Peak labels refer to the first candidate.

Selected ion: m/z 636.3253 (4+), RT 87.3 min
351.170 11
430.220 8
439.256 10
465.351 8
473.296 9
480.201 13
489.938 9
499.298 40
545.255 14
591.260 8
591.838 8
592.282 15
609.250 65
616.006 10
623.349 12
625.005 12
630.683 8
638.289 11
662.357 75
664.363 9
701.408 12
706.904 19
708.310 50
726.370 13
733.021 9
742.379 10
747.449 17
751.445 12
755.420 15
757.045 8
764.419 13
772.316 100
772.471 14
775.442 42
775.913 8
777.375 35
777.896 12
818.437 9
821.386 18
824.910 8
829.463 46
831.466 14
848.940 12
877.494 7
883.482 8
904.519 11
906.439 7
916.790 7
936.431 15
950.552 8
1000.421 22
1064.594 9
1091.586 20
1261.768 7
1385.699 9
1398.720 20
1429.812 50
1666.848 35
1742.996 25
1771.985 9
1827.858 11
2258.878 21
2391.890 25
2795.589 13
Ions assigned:
ion	m/z
y(3)	351.170
internal-PIID	439.256
y(4)	480.201
b(4)	499.298
y(5)-CH4SO	545.255
y(5)	609.250
b(5)	662.357
b(12)-NH3++	706.904
y(12)++	726.370
a(6)	747.449
y(6)	772.316
b(6)	775.442
b(14)++	829.463
b(15)-NH3++	877.494
y(8)-CH4SO	936.431
y(8)	1000.421
b(9)	1091.586
b(12)	1429.812
Rank 1: RIQTYLQSTKPIIDLYEEM[Oxidation]GK
How sure: 90%
Share of listed intensity explained: 49%
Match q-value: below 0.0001
Source protein: UMP-CMP kinase (CMPK1, P30085)
Protein positions: 151-171
Order taken from the database: R1-T4, Q7-T9, K10-I12, M19-K21

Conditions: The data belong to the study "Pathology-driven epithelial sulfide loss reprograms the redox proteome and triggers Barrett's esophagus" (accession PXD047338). Sample source (organism): Homo sapiens. Sample conditions: material: esophageal biopsy. The peptides result from digestion with trypsin. Instrument of acquisition: timsTOF Pro 2.